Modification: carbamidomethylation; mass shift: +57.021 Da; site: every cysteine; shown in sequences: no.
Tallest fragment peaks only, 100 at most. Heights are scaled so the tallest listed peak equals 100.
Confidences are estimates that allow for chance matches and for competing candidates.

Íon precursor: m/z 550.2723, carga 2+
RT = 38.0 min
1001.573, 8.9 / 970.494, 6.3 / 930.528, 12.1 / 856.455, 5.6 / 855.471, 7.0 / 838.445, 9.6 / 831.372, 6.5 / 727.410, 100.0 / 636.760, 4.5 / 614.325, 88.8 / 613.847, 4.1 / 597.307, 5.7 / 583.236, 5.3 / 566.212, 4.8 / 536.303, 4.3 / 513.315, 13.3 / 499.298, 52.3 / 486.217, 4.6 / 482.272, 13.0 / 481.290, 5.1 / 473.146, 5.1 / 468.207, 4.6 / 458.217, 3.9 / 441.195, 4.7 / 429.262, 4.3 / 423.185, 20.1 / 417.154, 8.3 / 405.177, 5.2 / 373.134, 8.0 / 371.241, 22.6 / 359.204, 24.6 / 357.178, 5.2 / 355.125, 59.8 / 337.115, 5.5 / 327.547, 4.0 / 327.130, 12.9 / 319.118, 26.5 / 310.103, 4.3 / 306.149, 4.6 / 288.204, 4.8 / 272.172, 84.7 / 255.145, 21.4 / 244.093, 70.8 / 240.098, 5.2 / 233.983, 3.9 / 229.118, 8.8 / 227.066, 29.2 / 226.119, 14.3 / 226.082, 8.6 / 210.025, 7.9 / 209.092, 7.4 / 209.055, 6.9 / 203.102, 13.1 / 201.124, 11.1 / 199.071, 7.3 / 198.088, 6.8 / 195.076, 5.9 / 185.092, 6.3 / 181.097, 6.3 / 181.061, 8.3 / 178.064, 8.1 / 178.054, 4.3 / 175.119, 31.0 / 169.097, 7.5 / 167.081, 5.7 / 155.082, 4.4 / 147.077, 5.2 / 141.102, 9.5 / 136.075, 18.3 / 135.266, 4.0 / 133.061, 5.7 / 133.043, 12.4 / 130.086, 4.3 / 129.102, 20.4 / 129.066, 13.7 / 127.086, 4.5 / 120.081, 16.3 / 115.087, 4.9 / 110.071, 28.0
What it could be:
- ENQ[+0.9840]LDQVPR - 95%
Modified residues: deamidation on Q3; Molecular formula: C45H74N14O18; Calculated monoisotopic mass: 1098.5306 Da; Precursor mass error: -0.5 ppm; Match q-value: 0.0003; Neutral mass: 1098.530 Da; Order taken from the database: none
Explained peaks: y1 at 175.12, internal-LD-28 at 201.12, b2-18 at 226.08, b2-17 at 227.07, internal-LD at 229.12, b2 at 244.09, y2-17 at 255.15, y2 at 272.17, b3-18 at 355.13, internal-NQ[+0.9840]L at 357.18, y3 at 371.24, b3 at 373.13, b4-18 at 468.21, y4-18 at 481.29, y4-17 at 482.27, b4 at 486.22, y4 at 499.30, b5-18 at 583.24, y5 at 614.33, y6 at 727.41, y7-18 at 838.45, y7 at 856.46, y8 at 970.49

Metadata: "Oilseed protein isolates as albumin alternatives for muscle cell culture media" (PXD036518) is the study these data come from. The study tests bulk oilseed protein isolates from rapeseed, cottonseed and soybean as cheap replacements for recombinant albumin in serum-free media for bovine muscle stem cells. The isolates were characterized by shotgun proteomics to relate their protein composition to their function in culture. The sample: organism: Brassica napus; material: rapeseed protein isolate; extract: alkaline extraction, acid precipitation, soluble at pH 7.2, ultrafiltration 3 kDa. Digestion protease: trypsin. The peptide ions were fragmented by HCD; the mass spectrometer was Orbitrap Exploris 480.